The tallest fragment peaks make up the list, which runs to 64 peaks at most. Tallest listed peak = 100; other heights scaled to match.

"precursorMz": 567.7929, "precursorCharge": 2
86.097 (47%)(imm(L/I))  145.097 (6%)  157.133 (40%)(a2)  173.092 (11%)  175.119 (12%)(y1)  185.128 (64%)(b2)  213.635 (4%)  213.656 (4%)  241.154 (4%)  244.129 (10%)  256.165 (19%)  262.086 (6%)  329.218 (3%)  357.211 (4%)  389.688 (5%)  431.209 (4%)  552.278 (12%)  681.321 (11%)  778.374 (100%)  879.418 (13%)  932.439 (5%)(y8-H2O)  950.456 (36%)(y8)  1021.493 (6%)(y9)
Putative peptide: LALDLSM[Oxidation]AER (uncertain); else LADLVDDAFR (outside chance)
Different peptides fit this precursor.

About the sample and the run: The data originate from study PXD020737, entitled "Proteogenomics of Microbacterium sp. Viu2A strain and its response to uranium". The origin of the sample is Microbacterium sp. Shotgun proteomics of the bacterium Microbacterium sp. Viu2A exposed to 10 µM uranyl nitrate versus an unexposed control. Cells were sampled 30 min, 4 h and 24 h after exposure, and proteins were identified against a database derived from the strain's complete genome. Sample conditions: strain: Viu2A. For digestion, trypsin was used. Spectra from Q Exactive HF.